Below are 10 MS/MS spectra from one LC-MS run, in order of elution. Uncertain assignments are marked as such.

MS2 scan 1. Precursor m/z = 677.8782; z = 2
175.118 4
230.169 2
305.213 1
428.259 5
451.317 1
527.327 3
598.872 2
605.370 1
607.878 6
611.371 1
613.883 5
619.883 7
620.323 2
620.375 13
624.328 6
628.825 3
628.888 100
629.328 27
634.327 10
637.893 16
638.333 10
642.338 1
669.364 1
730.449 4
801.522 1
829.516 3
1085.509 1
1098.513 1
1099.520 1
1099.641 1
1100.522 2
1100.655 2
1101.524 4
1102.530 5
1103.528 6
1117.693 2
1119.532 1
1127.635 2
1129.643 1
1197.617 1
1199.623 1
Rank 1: [+304.2071]-LRSS[+79.9663]VPGVR
Confidence: 0.30
Competing matches: [+304.2071]-LRS[+79.9663]SVPGVR 0.20; another sequence or form 0.50
Assignments for the first candidate: 175.118 y1, 305.213 whole tag, 428.259 y4, 527.327 y5, 628.888 precursor-H3PO4(2+), 669.364 precursor-NH3(2+), 730.449 b4-H3PO4, 829.516 b5-H3PO4

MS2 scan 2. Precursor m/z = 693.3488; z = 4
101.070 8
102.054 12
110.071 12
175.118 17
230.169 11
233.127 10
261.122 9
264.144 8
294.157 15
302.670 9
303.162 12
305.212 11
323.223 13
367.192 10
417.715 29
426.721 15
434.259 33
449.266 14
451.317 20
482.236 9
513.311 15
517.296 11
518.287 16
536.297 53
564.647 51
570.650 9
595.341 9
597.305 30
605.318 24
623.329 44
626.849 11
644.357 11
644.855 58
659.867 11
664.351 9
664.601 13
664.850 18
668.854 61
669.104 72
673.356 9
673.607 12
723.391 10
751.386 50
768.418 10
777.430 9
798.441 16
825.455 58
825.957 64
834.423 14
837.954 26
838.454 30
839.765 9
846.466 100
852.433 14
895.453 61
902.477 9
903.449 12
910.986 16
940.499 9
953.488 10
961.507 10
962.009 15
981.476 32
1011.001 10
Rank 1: [+304.2071]-SGSSQTEPYLERPS[+79.9663]PTRPLQR
Confidence: 0.95
Assignments: 101.070 Imm-Q, 102.054 Imm-E, 175.118 y1, 233.127 int(PY-CO), 261.122 int(PY), 305.212 whole tag, 434.259 y7(2+), 449.266 b2, 513.311 y4, 517.296 y9-H3PO4(2+), 518.287 b3-H2O, 536.297 b3, 595.341 y10-H3PO4(2+), 597.305 y14(3+), 605.318 b4-H2O, 623.329 b4, 659.867 y11-H3PO4(2+), 668.854 precursor-H3PO4(4+), 669.104 precursor-H3PO4(4+) M+1, 723.391 a5, 751.386 b5, 834.423 b6-H2O, 846.466 y14-H3PO4(2+), 852.433 b6, 895.453 y14(2+), 903.449 b14-H3PO4(2+), 910.986 y15-H3PO4(2+), 961.507 y16-H3PO4(2+), 962.009 y16-H3PO4(2+) M+1, 981.476 b7

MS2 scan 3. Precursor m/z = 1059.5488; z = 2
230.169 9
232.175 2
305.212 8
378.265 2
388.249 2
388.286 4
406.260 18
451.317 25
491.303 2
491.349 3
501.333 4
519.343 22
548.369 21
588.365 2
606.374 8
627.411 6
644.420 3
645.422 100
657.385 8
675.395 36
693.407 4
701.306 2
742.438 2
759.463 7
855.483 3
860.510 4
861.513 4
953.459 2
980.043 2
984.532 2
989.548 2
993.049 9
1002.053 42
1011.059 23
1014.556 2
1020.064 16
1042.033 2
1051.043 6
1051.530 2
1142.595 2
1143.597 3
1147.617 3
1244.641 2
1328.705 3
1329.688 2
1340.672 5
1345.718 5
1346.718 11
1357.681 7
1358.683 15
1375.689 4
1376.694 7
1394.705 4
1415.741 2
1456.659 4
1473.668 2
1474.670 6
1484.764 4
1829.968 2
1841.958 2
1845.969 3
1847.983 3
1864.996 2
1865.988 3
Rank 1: [+304.2071]-TLSS[+79.9663]PTGTETNPPK[+304.2071]
Confidence: 0.98
Assignments: 305.212 whole tag, 378.265 a1, 406.260 b1, 451.317 y1, 491.349 a2, 501.333 b2-H2O, 519.343 b2, 548.369 y2, 588.365 b3-H2O, 606.374 b3, 627.411 y3-H2O, 645.422 y3, 675.395 b4-H3PO4, 742.438 y4-NH3, 759.463 y4, 860.510 y5, 861.513 y5 M+1, 953.459 b6-H2O, 989.548 y6, 1147.617 y8, 1328.705 y10-NH3, 1345.718 y10, 1375.689 b11-H3PO4, 1473.668 b11

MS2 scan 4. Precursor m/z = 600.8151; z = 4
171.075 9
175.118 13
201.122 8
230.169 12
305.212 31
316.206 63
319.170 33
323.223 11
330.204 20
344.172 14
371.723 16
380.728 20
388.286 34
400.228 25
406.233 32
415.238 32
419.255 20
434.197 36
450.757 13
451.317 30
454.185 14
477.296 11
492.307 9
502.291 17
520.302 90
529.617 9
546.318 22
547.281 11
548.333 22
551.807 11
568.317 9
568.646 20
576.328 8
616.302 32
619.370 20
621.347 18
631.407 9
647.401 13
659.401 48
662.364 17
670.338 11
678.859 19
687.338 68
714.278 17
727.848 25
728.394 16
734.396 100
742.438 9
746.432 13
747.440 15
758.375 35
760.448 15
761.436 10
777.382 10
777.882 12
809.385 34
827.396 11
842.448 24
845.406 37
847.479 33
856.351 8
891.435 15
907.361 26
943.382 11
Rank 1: [+304.2071]-NTVDIVDK[+304.2071]PENS[+79.9663]PQR
Confidence: 0.98
Assignments: 175.118 y1, 305.212 whole tag, 400.228 y3, 419.255 b1, 454.185 y7(2+), 492.307 a2, 502.291 b2-H2O, 520.302 b2, 619.370 b3, 621.347 y8-H3PO4(2+), 647.401 int(VDK[+304.2071]), 659.401 int(K[+304.2071]PE), 670.338 y8(2+), 678.859 y9-H3PO4(2+), 727.848 y9(2+), 728.394 y10-H3PO4(2+), 734.396 b4, 747.440 b8(2+), 777.382 y10(2+), 777.882 y10(2+) M+1, 809.385 y7-H3PO4, 842.448 y12-H3PO4(2+), 847.479 b5, 891.435 y12(2+), 907.361 y7

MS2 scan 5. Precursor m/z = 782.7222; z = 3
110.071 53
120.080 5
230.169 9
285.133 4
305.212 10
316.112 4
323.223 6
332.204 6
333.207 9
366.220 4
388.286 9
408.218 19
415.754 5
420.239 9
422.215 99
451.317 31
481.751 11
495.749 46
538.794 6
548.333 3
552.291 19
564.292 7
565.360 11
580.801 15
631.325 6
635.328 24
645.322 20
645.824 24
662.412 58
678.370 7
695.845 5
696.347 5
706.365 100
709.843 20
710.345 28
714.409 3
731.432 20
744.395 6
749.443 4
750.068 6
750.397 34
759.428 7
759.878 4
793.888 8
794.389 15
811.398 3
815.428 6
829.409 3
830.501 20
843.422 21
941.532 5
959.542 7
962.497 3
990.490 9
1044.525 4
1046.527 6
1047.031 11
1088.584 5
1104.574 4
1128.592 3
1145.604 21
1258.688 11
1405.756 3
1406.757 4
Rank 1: [+304.2071]-DGSAAHFLGEEVS[+79.9663]PNK[+304.2071]
Confidence: 0.99
Assignments: 110.071 Imm-H, 120.080 Imm-F, 285.133 int(HF), 305.212 whole tag, 316.112 int(GEE), 366.220 y4-H3PO4(2+), 415.754 y5-H3PO4(2+), 420.239 b1, 422.215 b6(2+), 451.317 y1, 495.749 b7(2+), 548.333 y2-NH3, 552.291 b8(2+), 564.292 b3, 565.360 y2, 580.801 b9(2+), 635.328 b4, 645.322 b10(2+), 645.824 b10(2+) M+1, 662.412 y3, 678.370 a5, 706.365 b5, 709.843 b11(2+), 710.345 b11(2+) M+1, 731.432 y4-H3PO4, 750.068 precursor-H3PO4(3+), 793.888 b13-H3PO4(2+), 794.389 b13-H3PO4(2+) M+1, 811.398 y4-H2O, 815.428 a6, 829.409 y4, 830.501 y5-H3PO4, 843.422 b6, 959.542 y6-H3PO4, 962.497 a7, 990.490 b7, 1088.584 y7-H3PO4, 1145.604 y8-H3PO4, 1258.688 y9-H3PO4, 1405.756 y10-H3PO4, 1406.757 y10-H3PO4 M+1

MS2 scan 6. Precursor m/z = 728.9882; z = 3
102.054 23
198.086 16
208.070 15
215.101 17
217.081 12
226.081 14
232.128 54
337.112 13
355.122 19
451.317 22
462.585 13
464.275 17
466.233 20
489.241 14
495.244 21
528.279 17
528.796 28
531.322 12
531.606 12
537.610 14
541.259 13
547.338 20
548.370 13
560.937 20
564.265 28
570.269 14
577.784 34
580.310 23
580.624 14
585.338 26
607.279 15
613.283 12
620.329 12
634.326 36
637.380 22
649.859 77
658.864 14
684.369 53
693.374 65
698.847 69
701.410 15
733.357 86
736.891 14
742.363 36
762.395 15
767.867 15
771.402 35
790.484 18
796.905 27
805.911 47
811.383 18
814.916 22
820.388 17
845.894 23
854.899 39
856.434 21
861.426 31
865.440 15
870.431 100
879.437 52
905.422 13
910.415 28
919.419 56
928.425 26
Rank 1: [+304.2071]-FRIS[+79.9663]HELESSS[+79.9663]SEVN
Confidence: 0.80
Competing matches: [+304.2071]-FRIS[+79.9663]HELESSSS[+79.9663]EVN 0.10; [+304.2071]-FRIS[+79.9663]HELESS[+79.9663]SSEVN 0.05
Assignments for the first candidate: 102.054 Imm-E, 215.101 y2-NH3, 232.128 y2, 464.275 b5-H3PO4(2+), 528.796 b6-H3PO4(2+), 577.784 b6(2+), 585.338 b7-H3PO4(2+), 634.326 b7(2+), 649.859 b8-H3PO4(2+), 693.374 b9-H3PO4(2+), 698.847 b8(2+), 733.357 b9-H2O(2+), 736.891 b10-H3PO4(2+), 742.363 b9(2+), 790.484 b4-H3PO4, 820.388 b11-H3PO4(2+), 928.425 b13-H3PO4(2+)

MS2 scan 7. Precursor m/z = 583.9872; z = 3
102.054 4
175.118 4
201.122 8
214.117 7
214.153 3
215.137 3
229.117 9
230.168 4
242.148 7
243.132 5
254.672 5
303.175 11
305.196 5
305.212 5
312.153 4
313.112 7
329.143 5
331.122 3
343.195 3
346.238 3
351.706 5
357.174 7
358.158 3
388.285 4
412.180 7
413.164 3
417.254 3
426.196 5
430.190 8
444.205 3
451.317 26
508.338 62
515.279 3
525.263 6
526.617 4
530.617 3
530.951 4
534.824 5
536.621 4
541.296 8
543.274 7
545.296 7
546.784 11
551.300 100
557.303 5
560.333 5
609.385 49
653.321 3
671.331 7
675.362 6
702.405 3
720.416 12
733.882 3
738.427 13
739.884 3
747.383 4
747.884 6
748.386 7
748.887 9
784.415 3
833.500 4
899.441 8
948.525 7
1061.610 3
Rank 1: VNDTIQIDLETGK[+304.2071]
Confidence: 0.99
Assignments: 102.054 Imm-E, 201.122 int(ID-CO), 214.117 b2, 214.153 int(IQ-CO), 215.137 int(TI), 229.117 int(ID), 242.148 int(IQ), 243.132 int(LE), 254.672 y2(2+), 305.196 y3(2+), 305.212 whole tag, 313.112 int(NDT-H2O), 329.143 b3, 331.122 int(NDT), 343.195 int(TIQ), 357.174 int(QID), 358.158 int(DLE), 412.180 b4-H2O, 413.164 b4-NH3, 417.254 y5-H2O(2+), 430.190 b4, 444.205 int(NDTI), 451.317 y1, 508.338 y2, 515.279 a5, 525.263 b5-H2O, 543.274 b5, 609.385 y3, 653.321 b6-H2O, 671.331 b6, 702.405 y10-H2O(2+), 720.416 y4-H2O, 738.427 y4, 784.415 b7, 833.500 y5-H2O, 899.441 b8, 948.525 y6-H2O, 1061.610 y7-H2O

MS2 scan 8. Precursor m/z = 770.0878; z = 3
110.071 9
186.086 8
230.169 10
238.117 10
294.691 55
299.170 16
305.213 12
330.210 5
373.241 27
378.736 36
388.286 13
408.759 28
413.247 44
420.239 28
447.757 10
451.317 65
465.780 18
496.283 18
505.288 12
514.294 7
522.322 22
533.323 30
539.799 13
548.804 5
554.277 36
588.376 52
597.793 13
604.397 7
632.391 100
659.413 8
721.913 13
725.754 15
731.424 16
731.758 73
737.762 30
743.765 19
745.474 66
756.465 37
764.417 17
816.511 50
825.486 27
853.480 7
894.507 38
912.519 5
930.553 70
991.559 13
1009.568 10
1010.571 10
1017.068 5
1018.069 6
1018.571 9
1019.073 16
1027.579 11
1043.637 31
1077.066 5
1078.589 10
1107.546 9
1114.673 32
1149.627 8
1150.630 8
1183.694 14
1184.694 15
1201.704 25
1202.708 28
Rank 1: [+304.2071]-DLVLANLASPSS[+79.9663]PAHK[+304.2071]
Confidence: 0.95
Assignments: 110.071 Imm-H, 186.086 int(AN), 294.691 y2(2+), 299.170 int(LAN), 305.213 whole tag, 330.210 y3(2+), 378.736 y4(2+), 413.247 y5-H3PO4(2+), 420.239 b1, 451.317 y1, 505.288 y7-H3PO4(2+), 533.323 b2, 548.804 y8-H3PO4(2+), 554.277 y7(2+), 588.376 y2, 597.793 y8(2+), 604.397 a3, 632.391 b3, 659.413 y3, 745.474 b4, 756.465 y4, 764.417 precursor-NH3(3+), 816.511 b5, 825.486 y5-H3PO4, 912.519 y6-H3PO4, 930.553 b6, 1009.568 y7-H3PO4, 1010.571 y7-H3PO4 M+1, 1043.637 b7, 1107.546 y7, 1114.673 b8, 1183.694 b9-H2O, 1184.694 b9-H2O M+1, 1201.704 b9, 1202.708 b9 M+1

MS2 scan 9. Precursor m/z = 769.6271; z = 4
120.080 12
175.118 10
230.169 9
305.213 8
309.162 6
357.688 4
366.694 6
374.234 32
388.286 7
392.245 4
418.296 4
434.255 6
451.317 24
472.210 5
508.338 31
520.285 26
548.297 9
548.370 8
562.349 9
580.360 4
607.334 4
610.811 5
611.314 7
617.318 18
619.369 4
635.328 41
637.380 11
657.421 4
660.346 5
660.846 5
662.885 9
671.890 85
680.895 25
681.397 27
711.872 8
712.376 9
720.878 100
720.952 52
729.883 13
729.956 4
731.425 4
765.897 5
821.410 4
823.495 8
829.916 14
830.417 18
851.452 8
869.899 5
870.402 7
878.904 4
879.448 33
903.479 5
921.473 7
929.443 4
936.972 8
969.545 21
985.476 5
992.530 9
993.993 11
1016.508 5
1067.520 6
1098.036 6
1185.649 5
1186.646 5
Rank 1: [+304.2071]-ENSPFINNVEVERES[+79.9663]YFEGK[+304.2071]
Confidence: 0.85
Competing matches: [+304.2071]-ENSPFINNVEVERESY[+79.9663]FEGK[+304.2071] 0.05
Assignments for the first candidate: 120.080 Imm-F, 305.213 whole tag, 434.255 b1, 451.317 y1, 508.338 y2, 548.297 b2, 607.334 a3, 617.318 b3-H2O, 619.369 y3-H2O, 635.328 b3, 637.380 y3, 829.916 y11-H3PO4(2+), 830.417 y11-H3PO4(2+) M+1, 851.452 a5, 869.899 y11-H2O(2+), 870.402 y11-H2O(2+) M+1, 878.904 y11(2+), 879.448 b5, 992.530 b6

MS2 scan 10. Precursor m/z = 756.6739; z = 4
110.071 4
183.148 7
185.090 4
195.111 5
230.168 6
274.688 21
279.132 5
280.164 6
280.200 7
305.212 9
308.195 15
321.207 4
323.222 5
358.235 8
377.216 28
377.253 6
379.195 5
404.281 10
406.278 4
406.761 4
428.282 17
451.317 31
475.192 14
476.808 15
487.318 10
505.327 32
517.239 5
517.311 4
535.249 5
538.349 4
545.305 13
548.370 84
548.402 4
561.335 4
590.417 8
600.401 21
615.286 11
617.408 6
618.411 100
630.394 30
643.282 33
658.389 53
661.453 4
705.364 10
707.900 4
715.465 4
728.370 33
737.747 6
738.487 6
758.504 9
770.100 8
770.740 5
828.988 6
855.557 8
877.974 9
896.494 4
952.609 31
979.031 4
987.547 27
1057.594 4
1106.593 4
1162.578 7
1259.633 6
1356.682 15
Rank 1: [+304.2071]-VTIPPPSSSVAISNHVT[+79.9663]PPPIPK[+304.2071]
Confidence: 0.85
Competing matches: [+304.2071]-VTIPPPSSSVAIS[+79.9663]NHVTPPPIPK[+304.2071] 0.10
Assignments for the first candidate: 110.071 Imm-H, 185.090 int(PS), 195.111 int(PP), 274.688 y2(2+), 305.212 whole tag, 308.195 int(IPP), 379.195 int(PPPS), 404.281 b1, 428.282 y5(2+), 451.317 y1, 475.192 int(VT[+79.9663]PP), 476.808 y6(2+), 487.318 b2-H2O, 505.327 b2, 548.370 y2, 590.417 a3, 600.401 b3-H2O, 618.411 b3, 661.453 y3, 715.465 b4, 758.504 y4, 828.988 y13-H3PO4(2+), 855.557 y5, 877.974 y13(2+), 896.494 b15(2+), 952.609 y6, 987.547 b17-H3PO4(2+), 1057.594 y18-H3PO4(2+)

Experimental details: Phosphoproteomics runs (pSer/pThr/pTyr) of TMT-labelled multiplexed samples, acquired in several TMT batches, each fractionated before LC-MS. Proteins were digested with trypsin. Fragmentation used: HCD.